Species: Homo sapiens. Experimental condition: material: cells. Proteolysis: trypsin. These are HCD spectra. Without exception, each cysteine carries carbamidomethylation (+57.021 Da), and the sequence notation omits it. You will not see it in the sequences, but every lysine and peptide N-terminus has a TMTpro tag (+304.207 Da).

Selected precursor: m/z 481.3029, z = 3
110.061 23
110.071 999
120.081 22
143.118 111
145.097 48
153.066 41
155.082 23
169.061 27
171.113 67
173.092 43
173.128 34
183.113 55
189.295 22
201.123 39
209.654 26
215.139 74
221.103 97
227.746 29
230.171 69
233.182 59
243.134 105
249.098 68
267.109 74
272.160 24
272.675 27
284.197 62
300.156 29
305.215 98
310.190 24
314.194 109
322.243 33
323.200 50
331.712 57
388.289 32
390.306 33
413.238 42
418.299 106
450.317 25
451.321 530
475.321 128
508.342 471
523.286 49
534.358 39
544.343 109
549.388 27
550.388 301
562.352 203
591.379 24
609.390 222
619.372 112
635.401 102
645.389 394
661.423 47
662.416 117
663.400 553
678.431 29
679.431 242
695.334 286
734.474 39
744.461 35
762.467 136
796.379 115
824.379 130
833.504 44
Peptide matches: {"LGSTVATGK": "99%"}
PTMs: only the fixed ones
Formula: C51[13C]14H114N12[15N]4O19
Calculated monoisotopic mass: 1440.8797 Da
Mass error: +4.9 ppm
Observed mass: 1440.887 Da
Order not shown by the fragments: none
Marked peaks: 663.400 b4 | 451.321 y1 | 508.342 y2 | 645.389 b4-H2O | 609.390 y3 | 562.352 b3 | 762.467 b5 | 475.321 b2 | 662.416 y4-H2O | 143.118 int(VA-CO) | 544.343 b3-H2O | 418.299 b1 | 635.401 a4 | 305.215 intact tag | 171.113 int(VA) | 331.712 y4-H2O++ | 183.113 int(TV-H2O) | 145.097 int(AT-CO) | 833.504 b6 | 173.092 int(AT) | 534.358 a3 | 201.123 int(TV) | 734.474 a5 | 744.461 b5-H2O | 173.128 int(TV-CO) | 390.306 a1 | 272.160 int(TVA) | 591.379 y3-H2O | 155.082 int(AT-H2O)